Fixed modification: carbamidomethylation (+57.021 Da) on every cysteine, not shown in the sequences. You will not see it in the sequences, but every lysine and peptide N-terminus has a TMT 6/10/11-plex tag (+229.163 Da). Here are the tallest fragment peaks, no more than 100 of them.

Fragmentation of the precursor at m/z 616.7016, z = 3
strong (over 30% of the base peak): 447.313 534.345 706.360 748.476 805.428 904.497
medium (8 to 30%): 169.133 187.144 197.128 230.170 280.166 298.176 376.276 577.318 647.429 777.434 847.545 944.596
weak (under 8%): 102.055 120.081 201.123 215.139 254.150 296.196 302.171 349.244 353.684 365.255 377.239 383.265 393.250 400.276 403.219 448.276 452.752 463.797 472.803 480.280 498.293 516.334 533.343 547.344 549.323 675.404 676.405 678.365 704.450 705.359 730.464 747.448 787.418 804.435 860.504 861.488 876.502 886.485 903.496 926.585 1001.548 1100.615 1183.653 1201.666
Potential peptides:
#1 FAEEVVPVTISAK (prob. 99%)
PTMs: only the fixed ones
Formula: C80[13C]8H144N16[15N]2O24
Calculated mass: 1847.0810 Da
Precursor error: +1.1 ppm
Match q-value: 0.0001
From protein: Acetyl-CoA acetyltransferase, mitochondrial (ACAT1, A0ABI7XE45)
Peak annotations: 805.43 b5 | 904.50 b6 | 706.36 b4 | 534.35 y3 | 748.48 y5 | 447.31 y2 | 944.60 y7 | 647.43 y4 | 376.28 y1 | 280.17 internal PVT-H2O | 169.13 internal VP-CO | 298.18 internal PVT | 197.13 internal VP | 577.32 b3 | 777.43 a5 | 230.17 cleaved tag | 847.55 y6 | 187.14 internal TI-CO | 678.37 a4 | 876.50 a6 | 448.28 b2 | 1183.65 b9-H2O | 377.24 b1 | 472.80 y7++ | 201.12 internal VT | 1100.62 b8 | 463.80 y7-H2O++ | 926.59 y7-H2O | 215.14 internal TI | 886.49 b6-H2O | 516.33 y3-H2O | 730.46 y5-H2O | 349.24 a1 | 549.32 a3 | 120.08 imm F | 302.17 internal TIS | 1001.55 b7 | 102.06 imm E | 787.42 b5-H2O | 498.29 internal PVTIS | 1201.67 b9 | 296.20 internal VVP

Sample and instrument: The sample under study is from Felis catus. Sample details: material: kidney medulla. Enzyme used for proteolysis: trypsin. The peptides were measured on Orbitrap Fusion Lumos.